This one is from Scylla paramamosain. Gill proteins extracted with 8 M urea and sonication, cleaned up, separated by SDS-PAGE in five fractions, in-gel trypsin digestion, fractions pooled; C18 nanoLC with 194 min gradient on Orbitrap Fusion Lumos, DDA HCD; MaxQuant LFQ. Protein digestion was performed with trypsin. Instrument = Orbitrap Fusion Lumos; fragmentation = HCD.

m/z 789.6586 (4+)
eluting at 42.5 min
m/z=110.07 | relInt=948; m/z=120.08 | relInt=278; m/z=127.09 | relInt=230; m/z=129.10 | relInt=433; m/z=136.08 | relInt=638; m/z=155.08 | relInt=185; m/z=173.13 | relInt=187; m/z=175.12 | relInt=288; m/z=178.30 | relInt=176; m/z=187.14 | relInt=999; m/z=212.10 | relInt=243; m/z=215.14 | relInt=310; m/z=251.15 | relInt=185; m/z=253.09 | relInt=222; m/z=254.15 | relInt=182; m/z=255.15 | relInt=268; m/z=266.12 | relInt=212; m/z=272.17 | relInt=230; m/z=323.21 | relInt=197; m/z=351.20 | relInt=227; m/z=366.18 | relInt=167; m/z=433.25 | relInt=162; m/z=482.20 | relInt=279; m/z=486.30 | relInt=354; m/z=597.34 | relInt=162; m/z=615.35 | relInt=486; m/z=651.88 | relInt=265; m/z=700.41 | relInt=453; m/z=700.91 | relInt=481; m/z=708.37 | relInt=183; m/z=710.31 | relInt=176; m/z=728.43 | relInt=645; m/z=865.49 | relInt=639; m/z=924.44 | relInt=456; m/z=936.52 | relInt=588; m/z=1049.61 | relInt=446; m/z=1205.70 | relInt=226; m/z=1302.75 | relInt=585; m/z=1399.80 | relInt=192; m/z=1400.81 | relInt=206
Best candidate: TILDHQTDPNNKYDTPPGVLAHLETLPR (confidence 99%)
Modified residues: none
Calculated mass: 3154.6047 Da
Precursor error: +0.2 ppm
Protein match: Cryptocyanin (O3P69_003807, A0AAW0UFM7)
Protein positions: 390-417
Species: Scylla paramamosain
Observed mass: 3154.605 Da
Residues the ladder does not order: T1-I2, L3-Q6, T7-D8, P9-T15, G18-V19, T25-L26
Annotation:
| m/z | ion |
|---|---|
| 187.14 | a(2) |
| 110.07 | imm H |
| 728.43 | y(6) |
| 865.49 | y(7) |
| 136.08 | imm Y |
| 936.52 | y(8) |
| 1302.75 | y(12) |
| 615.35 | y(5) |
| 700.91 | y(13)++ isotope |
| 924.44 | b(8) |
| 700.41 | y(13)++ |
| 1049.61 | y(9) |
| 486.30 | y(4) |
| 215.14 | b(2) |
| 175.12 | y(1) |
| 482.20 | int. DHQT |
| 255.15 | y(2)-NH3 |
| 651.88 | y(12)++ |
| 212.10 | int. PN |
| 272.17 | y(2) |
| 127.09 | int. PG-CO |
| 351.20 | int. PPGV |
| 1205.70 | y(11) |
| 253.09 | int. DH |
| 266.12 | int. HQ |
| 1400.81 | y(13) isotope |
| 1399.80 | y(13) |
| 251.15 | int. HL |
| 155.08 | int. PG |
| 708.37 | b(6) |
| 254.15 | int. PGV |
| 366.18 | int. LDH |
| 597.34 | y(5)-H2O |
| 433.25 | y(7)++ |